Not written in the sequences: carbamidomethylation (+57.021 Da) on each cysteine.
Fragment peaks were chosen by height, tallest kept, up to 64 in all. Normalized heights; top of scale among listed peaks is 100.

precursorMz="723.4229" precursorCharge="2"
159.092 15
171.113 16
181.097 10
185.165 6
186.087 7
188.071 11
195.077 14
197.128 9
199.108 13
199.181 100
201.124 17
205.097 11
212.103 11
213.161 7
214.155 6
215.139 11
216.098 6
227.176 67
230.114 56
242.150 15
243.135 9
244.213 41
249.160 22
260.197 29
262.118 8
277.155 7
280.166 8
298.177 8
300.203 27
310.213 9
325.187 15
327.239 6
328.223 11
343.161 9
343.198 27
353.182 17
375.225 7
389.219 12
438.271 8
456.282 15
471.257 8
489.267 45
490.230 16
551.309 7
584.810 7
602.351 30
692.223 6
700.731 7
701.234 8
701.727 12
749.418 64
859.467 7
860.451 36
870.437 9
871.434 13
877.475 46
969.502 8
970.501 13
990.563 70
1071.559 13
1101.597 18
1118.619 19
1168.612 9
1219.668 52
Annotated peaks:
260.197 y2
375.225 y3
489.267 y4
602.351 y5
749.418 y6
877.475 y7
990.563 y8
1118.619 y9
1219.668 y10
227.176 b2
328.223 b3
456.282 b4
471.257 y4-H2O
859.467 y7-H2O
860.451 y7-NH3
1101.597 y9-NH3
310.213 b3-H2O
438.271 b4-H2O
199.181 a2
197.128 LT-H2O internal
212.103 TQ-H2O internal
214.155 QL-CO internal
215.139 LT internal
230.114 TQ internal
242.150 QL internal
325.187 LTQ-H2O internal
343.161 IND internal
343.198 LTQ internal
389.219 LQF internal
490.230 FIND internal
Peptide call: LLTQLQFINDLK
Match confidence: secure
Mods: none
Monoisotopic mass: 1444.8290 Da
Cleavages seen: 9 of 11
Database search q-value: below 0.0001
Organism: Entamoeba histolytica

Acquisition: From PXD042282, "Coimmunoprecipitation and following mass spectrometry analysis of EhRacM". Sample species: Entamoeba histolytica HM-1:IMSS. The digesting enzyme was trypsin. Source instrument: Orbitrap Fusion Lumos.